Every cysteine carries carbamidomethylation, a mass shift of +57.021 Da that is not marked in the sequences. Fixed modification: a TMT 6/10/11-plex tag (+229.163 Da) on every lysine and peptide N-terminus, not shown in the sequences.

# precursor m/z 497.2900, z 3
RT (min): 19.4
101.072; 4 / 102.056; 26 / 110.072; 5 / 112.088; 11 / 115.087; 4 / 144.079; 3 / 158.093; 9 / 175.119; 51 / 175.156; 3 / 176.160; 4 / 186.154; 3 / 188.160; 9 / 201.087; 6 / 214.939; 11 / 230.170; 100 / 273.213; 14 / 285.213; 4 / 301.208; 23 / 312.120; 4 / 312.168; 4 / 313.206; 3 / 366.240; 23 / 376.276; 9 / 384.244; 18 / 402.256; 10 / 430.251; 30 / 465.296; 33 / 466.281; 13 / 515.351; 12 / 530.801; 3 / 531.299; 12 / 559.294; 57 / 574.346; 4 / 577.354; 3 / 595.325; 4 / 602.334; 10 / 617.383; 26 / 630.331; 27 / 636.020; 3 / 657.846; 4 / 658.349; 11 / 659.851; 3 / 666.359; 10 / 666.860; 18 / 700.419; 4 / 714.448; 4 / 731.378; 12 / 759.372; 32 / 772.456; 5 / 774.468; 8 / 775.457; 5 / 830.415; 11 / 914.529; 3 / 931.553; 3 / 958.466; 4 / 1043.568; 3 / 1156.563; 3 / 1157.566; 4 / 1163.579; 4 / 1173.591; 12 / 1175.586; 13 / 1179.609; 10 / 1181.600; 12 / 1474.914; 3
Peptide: AEEAEAQKR - very likely
Chemical formula: C57[13C]8H110N16[15N]2O21
Calculated monoisotopic mass: 1488.8302 Da
Error: +12.0 ppm
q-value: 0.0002
Protein match: Plectin (Plec, Q9QXS1)
Taxon: Mus musculus
Measured neutral mass: 1488.848 Da
Stretches of unproven order: none
Peak annotations:
intact tag 230.170
b(3) 559.294
y(1) 175.119
b(5) 759.372
b(2) 430.251
b(4) 630.331
imm E 102.056
b(1) 301.208
y(4) 2+ 366.240
a(1) 273.213
y(6) 2+ 466.281
a(5) 731.378
a(3) 531.299
y(2)-NH3 515.351
imm R-NH3 112.088
b(6) 830.415
a(4) 602.334
a(2) 402.256
y(1)-NH3 158.093
internal EA 201.087
y(8) 2+ 595.325
y(4)-NH3 714.448
b(7) 958.466
imm Q 101.072
y(6)-NH3 914.529
y(6) 931.553
y(7)-NH3 1043.568
y(7) 2+ 530.801

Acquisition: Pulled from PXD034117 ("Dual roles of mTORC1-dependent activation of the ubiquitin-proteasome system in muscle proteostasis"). Organism of origin: Mus musculus. Gastrocnemius or tibialis anterior lysed in SDC, trypsin digested, TMT 10-plex labeled, high-pH fractionated into 12 fractions; nanoLC (EASY-nLC 1000, C18, 90 min gradient) on Q Exactive HF, HCD. The sample: material: skeletal muscle. Digestion: trypsin. The experiment used Q Exactive HF as its mass spectrometer.